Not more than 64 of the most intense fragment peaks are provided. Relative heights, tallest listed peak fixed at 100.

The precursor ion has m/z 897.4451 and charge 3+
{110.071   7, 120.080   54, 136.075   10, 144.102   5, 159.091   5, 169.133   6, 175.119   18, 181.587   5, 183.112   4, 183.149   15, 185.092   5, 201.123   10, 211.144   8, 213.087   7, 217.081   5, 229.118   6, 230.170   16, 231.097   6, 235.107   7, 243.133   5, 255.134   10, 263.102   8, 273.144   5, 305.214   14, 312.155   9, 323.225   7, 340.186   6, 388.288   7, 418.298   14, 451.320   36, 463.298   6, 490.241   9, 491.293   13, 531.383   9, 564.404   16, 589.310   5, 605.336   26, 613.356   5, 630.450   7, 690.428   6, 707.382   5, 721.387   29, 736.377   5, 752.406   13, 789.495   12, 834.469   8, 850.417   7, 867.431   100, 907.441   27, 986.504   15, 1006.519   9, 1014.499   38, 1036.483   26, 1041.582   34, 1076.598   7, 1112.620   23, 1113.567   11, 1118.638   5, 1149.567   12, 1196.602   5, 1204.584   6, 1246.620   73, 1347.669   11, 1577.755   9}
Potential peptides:
- (tmtpro)-WNFDFVTETPLEGNFVWER	99%
PTMs: a TMTpro tag on the N-terminus
Monoisotopic mass: 2689.3137 Da
Precursor mass error: -0.1 ppm
Intensity explained: 63%
Backbone bonds with an ion: 16 of 18
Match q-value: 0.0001
Source protein: Cyclin-dependent kinase inhibitor 1 (Cdkn1a, P39689)
Residues: 48-66
Annotated peaks:
{110.071   7 <?>, 120.080   54 <imm. F>, 136.075   10 <?>, 144.102   5 <?>, 159.091   5 <imm. W>, 169.133   6 <?>, 175.119   18 <y1>, 181.587   5 <?>, 183.112   4 <int VT-H2O>, 183.149   15 <int PL-CO>, 185.092   5 <?>, 201.123   10 <int VT>, 211.144   8 <int PL>, 213.087   7 <int TE-H2O>, 217.081   5 <?>, 229.118   6 <?>, 230.170   16 <?>, 231.097   6 <int TE>, 235.107   7 <int FD-CO>, 243.133   5 <int LE>, 255.134   10 <?>, 263.102   8 <int FD>, 273.144   5 <?>, 305.214   14 <cleaved tag>, 312.155   9 <?>, 323.225   7 <?>, 340.186   6 <int PLE>, 388.288   7 <?>, 418.298   14 <?>, 451.320   36 <?>, 463.298   6 <a1>, 490.241   9 <y3>, 491.293   13 <b1>, 531.383   9 <?>, 564.404   16 <?>, 589.310   5 <y4>, 605.336   26 <b2>, 613.356   5 <?>, 630.450   7 <?>, 690.428   6 <?>, 707.382   5 <?>, 721.387   29 <?>, 736.377   5 <y5>, 752.406   13 <b3>, 789.495   12 <?>, 834.469   8 <?>, 850.417   7 <y6>, 867.431   100 <b4>, 907.441   27 <y7>, 986.504   15 <a5>, 1006.519   9 <?>, 1014.499   38 <b5>, 1036.483   26 <y8>, 1041.582   34 <?>, 1076.598   7 <?>, 1112.620   23 <?>, 1113.567   11 <b6>, 1118.638   5 <?>, 1149.567   12 <y9>, 1196.602   5 <b7-H2O>, 1204.584   6 <?>, 1246.620   73 <y10>, 1347.669   11 <y11>, 1577.755   9 <y13>}

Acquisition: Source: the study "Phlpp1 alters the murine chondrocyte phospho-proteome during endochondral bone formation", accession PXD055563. The sample is from Mus musculus. The protease here was trypsin. Instrument | Orbitrap Fusion Lumos.